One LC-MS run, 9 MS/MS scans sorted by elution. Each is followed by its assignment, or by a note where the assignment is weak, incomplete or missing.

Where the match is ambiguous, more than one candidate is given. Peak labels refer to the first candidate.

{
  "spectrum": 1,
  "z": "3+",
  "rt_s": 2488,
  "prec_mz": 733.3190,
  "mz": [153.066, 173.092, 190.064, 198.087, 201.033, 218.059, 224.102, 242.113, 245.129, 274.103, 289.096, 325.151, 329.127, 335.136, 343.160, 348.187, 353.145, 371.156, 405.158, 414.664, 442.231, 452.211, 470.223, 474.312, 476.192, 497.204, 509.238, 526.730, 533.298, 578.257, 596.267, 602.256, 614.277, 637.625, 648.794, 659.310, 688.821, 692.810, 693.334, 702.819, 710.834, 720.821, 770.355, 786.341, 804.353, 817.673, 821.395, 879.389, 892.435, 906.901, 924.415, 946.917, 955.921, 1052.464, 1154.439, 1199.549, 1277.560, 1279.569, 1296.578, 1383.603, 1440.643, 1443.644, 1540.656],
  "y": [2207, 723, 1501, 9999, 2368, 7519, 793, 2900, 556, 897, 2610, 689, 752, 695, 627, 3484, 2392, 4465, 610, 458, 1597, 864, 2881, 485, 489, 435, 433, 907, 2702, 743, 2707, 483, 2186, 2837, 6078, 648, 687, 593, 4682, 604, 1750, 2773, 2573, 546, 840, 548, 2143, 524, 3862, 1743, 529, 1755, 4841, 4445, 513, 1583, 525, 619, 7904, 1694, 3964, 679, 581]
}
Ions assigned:
* 1296.578 = y11
* 218.059 = b2
* 648.794 = y11 2+
* 693.334 = y6
* 371.156 = internal PGSE
* 1052.464 = y9
* 1440.643 = y13
* 892.435 = y8
* 348.187 = y4
* 242.113 = internal PGS
* 470.223 = internal PGSEV
* 720.821 = y13 2+
* 533.298 = y5
* 289.096 = b3
* 770.355 = y14 2+
* 821.395 = y7
* 946.917 = y18-NH3 2+
* 906.901 = y17 2+
* 1383.603 = y12
* 190.064 = a2
* 526.730 = y9 2+
* 274.103 = internal GSE
* 224.102 = internal PGS-H2O
* 329.127 = internal C(cam)AP
* 1279.569 = y11-NH3
* 405.158 = internal PFC(cam)
* 245.129 = internal PF
* 476.192 = internal PFC(cam)A
Top hit: GC(cam)APGSEVGSPFC(cam)AQC(cam)K(cam)GSGK 0.70

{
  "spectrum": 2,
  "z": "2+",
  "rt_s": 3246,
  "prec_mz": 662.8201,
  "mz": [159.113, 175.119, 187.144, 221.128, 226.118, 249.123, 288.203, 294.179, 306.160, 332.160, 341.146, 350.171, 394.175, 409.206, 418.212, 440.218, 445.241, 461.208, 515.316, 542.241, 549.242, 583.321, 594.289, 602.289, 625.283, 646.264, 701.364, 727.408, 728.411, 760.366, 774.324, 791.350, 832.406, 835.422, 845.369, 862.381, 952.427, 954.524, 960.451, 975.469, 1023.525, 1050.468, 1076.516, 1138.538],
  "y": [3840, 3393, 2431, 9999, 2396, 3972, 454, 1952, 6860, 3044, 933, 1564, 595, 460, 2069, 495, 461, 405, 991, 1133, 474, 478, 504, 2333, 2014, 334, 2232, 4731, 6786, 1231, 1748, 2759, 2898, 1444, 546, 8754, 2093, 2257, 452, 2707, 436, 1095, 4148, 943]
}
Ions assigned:
* 221.128 = a2
* 862.381 = y7
* 306.160 = y2
* 1076.516 = y9
* 249.123 = b2
* 175.119 = y1
* 332.160 = b3-H2O
* 791.350 = y6
* 975.469 = y8
* 774.324 = y6-NH3
* 350.171 = b3
* 549.242 = y4
* 445.241 = b4-H2O
* 646.264 = y5-NH3
Top hit: TFTLAQNQDMR 0.99

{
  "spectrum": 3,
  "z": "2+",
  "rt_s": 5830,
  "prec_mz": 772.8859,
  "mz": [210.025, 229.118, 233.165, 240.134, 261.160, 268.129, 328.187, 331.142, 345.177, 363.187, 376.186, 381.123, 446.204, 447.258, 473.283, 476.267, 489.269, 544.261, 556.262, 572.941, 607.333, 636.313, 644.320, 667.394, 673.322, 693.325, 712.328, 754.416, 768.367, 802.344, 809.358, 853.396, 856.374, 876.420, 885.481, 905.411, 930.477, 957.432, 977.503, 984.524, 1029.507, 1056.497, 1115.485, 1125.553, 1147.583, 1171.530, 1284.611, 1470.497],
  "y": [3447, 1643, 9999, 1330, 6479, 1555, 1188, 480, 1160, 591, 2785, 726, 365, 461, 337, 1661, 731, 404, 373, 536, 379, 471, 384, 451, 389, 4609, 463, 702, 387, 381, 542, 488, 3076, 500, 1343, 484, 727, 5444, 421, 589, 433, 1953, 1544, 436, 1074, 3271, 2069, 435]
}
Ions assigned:
* 233.165 = a2
* 261.160 = b2
* 957.432 = y8
* 693.325 = y6
* 1171.530 = y10
* 856.374 = y7
* 376.186 = internal FLD
* 1284.611 = y11
* 1056.497 = y9
* 476.267 = y4
* 229.118 = internal LD
* 328.187 = internal LDV
* 345.177 = y3-H2O
* 489.269 = b4
* 381.123 = internal YGC(cam)
* 363.187 = y3
* 331.142 = internal GC(cam)L
* 636.313 = y5
Top hit: IFLDVTYGC(cam)LESK 0.99

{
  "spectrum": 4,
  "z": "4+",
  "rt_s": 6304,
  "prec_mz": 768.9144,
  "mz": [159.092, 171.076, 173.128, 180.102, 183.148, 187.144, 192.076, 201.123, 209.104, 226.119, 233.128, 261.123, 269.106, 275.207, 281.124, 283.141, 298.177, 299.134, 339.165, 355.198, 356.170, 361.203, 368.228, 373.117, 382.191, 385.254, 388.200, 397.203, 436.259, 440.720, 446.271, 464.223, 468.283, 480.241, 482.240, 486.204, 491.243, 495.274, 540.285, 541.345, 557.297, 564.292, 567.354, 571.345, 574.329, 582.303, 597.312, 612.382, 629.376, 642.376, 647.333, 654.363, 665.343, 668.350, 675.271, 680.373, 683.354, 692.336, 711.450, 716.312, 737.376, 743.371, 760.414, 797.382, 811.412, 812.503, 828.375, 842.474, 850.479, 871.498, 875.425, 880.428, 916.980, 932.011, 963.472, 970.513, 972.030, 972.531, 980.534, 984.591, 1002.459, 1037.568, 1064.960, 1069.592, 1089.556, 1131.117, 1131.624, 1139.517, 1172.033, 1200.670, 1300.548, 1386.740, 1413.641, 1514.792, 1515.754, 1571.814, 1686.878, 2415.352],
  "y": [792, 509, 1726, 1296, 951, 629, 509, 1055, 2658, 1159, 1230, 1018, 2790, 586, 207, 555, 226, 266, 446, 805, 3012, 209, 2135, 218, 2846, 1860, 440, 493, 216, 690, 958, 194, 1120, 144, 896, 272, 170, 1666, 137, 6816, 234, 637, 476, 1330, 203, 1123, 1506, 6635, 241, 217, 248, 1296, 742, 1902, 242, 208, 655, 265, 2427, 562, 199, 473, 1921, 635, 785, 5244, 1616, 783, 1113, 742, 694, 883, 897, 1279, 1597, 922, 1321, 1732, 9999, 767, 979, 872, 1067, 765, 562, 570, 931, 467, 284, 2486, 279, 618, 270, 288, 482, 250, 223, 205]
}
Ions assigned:
* 980.534 = y16 2+
* 382.191 = b3
* 269.106 = b2
* 760.414 = y6
* 972.531 = y16-NH3 2+ iso1
* 495.274 = b4
* 972.030 = y16-NH3 2+
* 932.011 = y15 2+
* 582.303 = b5
* 850.479 = y14 2+
* 446.271 = y4
* 1131.624 = y19 2+ iso1
* 880.428 = b8-H2O
* 159.092 = imm. W
* 811.412 = b7
* 665.343 = b6-H2O
* 875.425 = y7
* 440.720 = b8-H2O 2+
* 683.354 = b6
* 564.292 = b5-H2O
* 275.207 = y2
* 1131.117 = y19 2+
* 1089.556 = y9
* 397.203 = b7-H2O 2+
* 629.376 = internal PYVLR
* 557.297 = y5-NH3
* 574.329 = y5
* 491.243 = b9-H2O 2+
Top hit: MHLLSTQSTIPYVLRIELTDWQGNKK at M+1 0.99

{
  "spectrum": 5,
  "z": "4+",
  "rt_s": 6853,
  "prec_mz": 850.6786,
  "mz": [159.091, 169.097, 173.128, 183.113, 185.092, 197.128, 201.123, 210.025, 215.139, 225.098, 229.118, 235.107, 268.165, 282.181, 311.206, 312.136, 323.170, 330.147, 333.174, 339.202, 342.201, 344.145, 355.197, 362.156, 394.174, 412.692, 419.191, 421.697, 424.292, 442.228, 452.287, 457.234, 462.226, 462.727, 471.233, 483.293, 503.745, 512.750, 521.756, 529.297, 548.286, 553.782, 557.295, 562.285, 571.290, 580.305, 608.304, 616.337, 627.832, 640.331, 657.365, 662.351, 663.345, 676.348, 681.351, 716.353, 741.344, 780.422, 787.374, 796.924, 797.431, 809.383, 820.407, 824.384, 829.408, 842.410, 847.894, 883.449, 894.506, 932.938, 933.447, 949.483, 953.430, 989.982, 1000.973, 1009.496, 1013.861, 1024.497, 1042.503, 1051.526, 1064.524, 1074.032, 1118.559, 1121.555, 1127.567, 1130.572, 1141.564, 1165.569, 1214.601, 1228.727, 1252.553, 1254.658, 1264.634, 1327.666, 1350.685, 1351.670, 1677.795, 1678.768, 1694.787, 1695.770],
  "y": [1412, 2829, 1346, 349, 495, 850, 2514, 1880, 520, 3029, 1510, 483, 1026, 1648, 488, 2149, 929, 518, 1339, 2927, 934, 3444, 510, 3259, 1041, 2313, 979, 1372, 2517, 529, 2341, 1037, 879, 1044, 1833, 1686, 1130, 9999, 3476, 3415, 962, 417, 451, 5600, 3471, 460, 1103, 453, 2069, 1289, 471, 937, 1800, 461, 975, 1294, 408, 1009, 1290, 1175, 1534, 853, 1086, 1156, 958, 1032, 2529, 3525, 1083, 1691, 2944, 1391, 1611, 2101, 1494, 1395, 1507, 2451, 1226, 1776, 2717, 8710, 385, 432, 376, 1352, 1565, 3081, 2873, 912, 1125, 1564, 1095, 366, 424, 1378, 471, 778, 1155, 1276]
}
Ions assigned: no assignments
Top hit: unassigned

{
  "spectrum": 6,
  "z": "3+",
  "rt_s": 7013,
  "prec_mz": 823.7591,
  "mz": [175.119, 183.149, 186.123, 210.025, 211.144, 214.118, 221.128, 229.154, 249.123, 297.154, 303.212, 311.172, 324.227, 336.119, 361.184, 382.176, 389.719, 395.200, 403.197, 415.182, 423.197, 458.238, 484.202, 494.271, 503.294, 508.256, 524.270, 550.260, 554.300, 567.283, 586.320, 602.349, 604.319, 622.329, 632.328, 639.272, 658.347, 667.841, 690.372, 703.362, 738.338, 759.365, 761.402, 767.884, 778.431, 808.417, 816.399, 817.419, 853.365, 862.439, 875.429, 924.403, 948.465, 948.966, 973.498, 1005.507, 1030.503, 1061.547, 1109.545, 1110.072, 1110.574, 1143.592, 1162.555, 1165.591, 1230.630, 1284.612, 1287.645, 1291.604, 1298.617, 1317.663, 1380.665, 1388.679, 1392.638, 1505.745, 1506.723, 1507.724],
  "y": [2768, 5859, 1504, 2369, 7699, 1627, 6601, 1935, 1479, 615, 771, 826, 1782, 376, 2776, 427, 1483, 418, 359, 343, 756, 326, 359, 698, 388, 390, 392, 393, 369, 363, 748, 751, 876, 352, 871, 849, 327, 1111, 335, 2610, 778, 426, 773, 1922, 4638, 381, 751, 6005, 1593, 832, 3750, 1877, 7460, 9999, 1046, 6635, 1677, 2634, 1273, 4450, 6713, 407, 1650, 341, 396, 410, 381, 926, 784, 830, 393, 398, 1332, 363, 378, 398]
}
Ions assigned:
* 948.966 = y17 2+ iso1
* 948.465 = y17 2+
* 1110.574 = y20 2+ iso1
* 221.128 = a2
* 817.419 = y15 2+
* 778.431 = y6
* 1110.072 = y20 2+
* 175.119 = y1
* 1061.547 = y19 2+
* 703.362 = y13 2+
* 767.884 = y14 2+
* 324.227 = internal PLI
* 1030.503 = y9-NH3
* 389.719 = y6 2+
* 249.123 = b2
* 667.841 = y12 2+
* 1317.663 = y12-NH3
* 761.402 = y6-NH3
* 586.320 = internal PLIFD
* 759.365 = y14-NH3 2+
* 1143.592 = y10-NH3
* 1388.679 = y13-NH3
* 1230.630 = y11-NH3
* 524.270 = y9 2+
* 808.417 = y15-H2O 2+
* 415.182 = internal DVEA
* 690.372 = y5-NH3
Top hit: TFPLIFDVEASSLGPDANVYRR at M+2 0.90

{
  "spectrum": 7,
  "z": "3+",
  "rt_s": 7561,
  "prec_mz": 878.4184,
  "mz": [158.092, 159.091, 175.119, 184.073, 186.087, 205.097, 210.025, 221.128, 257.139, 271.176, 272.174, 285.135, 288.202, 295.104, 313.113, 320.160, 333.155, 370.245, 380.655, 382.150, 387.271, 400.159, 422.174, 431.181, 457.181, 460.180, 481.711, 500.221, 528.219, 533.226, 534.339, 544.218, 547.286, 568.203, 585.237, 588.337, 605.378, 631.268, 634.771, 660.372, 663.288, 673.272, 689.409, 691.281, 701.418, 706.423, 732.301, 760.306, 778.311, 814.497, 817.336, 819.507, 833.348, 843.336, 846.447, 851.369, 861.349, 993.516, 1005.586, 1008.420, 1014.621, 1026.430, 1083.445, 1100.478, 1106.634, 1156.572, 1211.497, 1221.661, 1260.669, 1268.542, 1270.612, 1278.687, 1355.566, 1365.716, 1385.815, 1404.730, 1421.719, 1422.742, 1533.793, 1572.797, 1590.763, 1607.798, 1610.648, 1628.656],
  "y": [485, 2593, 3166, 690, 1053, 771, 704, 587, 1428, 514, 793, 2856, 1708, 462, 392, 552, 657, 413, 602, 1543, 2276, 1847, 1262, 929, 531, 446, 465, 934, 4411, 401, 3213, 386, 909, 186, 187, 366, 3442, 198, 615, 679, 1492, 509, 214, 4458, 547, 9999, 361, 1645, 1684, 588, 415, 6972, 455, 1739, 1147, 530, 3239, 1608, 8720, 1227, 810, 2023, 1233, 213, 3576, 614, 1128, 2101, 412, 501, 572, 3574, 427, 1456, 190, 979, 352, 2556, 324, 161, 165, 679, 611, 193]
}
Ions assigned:
* 706.423 = y6
* 1005.586 = y8
* 819.507 = y7
* 691.281 = b6
* 528.219 = b5
* 1106.634 = y9
* 1278.687 = y11
* 605.378 = y5
* 861.349 = b8-H2O
* 534.339 = y4
* 175.119 = y1
* 285.135 = b2
* 159.091 = imm. W
* 1422.742 = y13
* 387.271 = y3
* 1221.661 = y10
* 1026.430 = b9
* 400.159 = b3
* 288.202 = y2
* 778.311 = b7
* 760.306 = b7-H2O
* 382.150 = b3-H2O
* 663.288 = a6
* 1365.716 = y12
* 257.139 = a2
* 1083.445 = b10
* 1008.420 = b9-H2O
* 1211.497 = b11
* 186.087 = internal GQ
* 1404.730 = y13-H2O
* 500.221 = a5
* 431.181 = b8-H2O 2+
* 205.097 = internal FG
* 1607.798 = y15
* 333.155 = internal FGQ
* 634.771 = b12 2+
* 1610.648 = b16-H2O
* 380.655 = b7-H2O 2+
* 320.160 = internal TAF
* 457.181 = b4
* 271.176 = y2-NH3
* 673.272 = b6-H2O
* 1268.542 = b12
* 158.092 = y1-NH3
* 460.180 = internal GN(deam)TW
* 1355.566 = b13
* 370.245 = y3-NH3
* 1260.669 = y11-H2O
* 533.226 = b10-H2O 2+
* 1628.656 = b16
Top hit: HFDGAYSTFGQGSGN(deam)TWLTAFVLR 0.99

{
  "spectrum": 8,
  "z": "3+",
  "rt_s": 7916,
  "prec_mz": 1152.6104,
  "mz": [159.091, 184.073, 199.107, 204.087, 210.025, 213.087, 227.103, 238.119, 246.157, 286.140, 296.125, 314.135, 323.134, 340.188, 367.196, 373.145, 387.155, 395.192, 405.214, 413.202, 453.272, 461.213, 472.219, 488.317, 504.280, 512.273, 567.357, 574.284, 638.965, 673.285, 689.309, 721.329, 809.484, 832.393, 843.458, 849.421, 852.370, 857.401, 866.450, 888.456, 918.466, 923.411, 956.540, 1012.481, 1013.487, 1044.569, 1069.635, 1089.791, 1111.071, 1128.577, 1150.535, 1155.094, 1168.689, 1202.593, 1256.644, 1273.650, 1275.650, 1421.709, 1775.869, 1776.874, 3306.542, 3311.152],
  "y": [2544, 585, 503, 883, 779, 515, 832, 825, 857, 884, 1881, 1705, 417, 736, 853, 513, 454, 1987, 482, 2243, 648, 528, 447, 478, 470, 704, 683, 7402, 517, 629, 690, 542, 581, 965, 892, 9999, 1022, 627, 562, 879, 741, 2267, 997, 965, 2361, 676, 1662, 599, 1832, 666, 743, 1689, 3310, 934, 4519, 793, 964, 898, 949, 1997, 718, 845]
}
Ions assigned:
* 574.284 = y5
* 1168.689 = b10
* 923.411 = y8
* 413.202 = internal VPES
* 1776.874 = y17 iso1
* 296.125 = internal PES-H2O
* 314.135 = internal PES
* 1069.635 = b9
* 852.370 = y7
* 956.540 = b8
* 1775.869 = y17
* 1421.709 = y13
* 843.458 = b7
* 888.456 = y17 2+
* 1150.535 = y10
* 340.188 = internal PIE
* 512.273 = internal PESVV
* 689.309 = y6
* 453.272 = internal PIEI
* 504.280 = b4
Top hit: FIKDPIEILVPESVVPGTVLASNIAYDPDNTK at M+1 0.85

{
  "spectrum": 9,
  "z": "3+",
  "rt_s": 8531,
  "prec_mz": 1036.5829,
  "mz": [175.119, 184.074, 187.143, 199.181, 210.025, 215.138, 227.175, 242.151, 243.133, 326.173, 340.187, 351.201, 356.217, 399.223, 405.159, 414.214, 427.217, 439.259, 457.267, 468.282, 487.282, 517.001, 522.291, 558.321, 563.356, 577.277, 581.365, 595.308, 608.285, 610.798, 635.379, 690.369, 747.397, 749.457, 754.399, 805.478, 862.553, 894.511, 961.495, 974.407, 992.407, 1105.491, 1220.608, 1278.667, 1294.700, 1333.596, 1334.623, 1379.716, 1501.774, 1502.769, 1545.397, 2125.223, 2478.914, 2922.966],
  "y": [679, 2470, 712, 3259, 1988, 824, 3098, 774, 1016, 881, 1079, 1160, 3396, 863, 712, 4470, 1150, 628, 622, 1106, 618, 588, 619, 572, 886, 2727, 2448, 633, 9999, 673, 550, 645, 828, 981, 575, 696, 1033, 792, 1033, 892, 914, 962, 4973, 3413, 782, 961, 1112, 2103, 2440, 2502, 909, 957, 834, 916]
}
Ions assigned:
* 608.285 = y5
* 1220.608 = y11
* 356.217 = b3
* 199.181 = a2
* 227.175 = b2
* 1502.769 = y14 iso1
* 581.365 = internal PEIKL
* 1501.774 = y14
* 351.201 = y3
* 427.217 = internal IPSE
* 468.282 = internal PEIK
* 340.187 = internal Q(deam)IP
* 405.159 = internal PC(cam)F
* 610.798 = y11 2+
* 595.308 = internal PAIPSE
* 457.267 = internal LEIT
Top hit: LLEITTLQ(deam)IPEIKLPAIPSEISVPC(cam)FGK 0.35 or LLEITTLQIPEIKLPAIPSEISVPC(cam)FGK at M+1 0.25
The 1 Da shift has two readings: isotope or deamidation.

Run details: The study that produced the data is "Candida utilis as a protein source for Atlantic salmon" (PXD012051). Sample from Salmo salar. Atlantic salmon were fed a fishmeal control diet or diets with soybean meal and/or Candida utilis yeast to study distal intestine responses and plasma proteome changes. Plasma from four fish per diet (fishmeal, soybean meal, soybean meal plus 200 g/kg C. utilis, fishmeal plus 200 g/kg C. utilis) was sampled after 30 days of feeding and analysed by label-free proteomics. Experimental condition: material: blood plasma. Protease used: trypsin. Spectrometer: Q Exactive.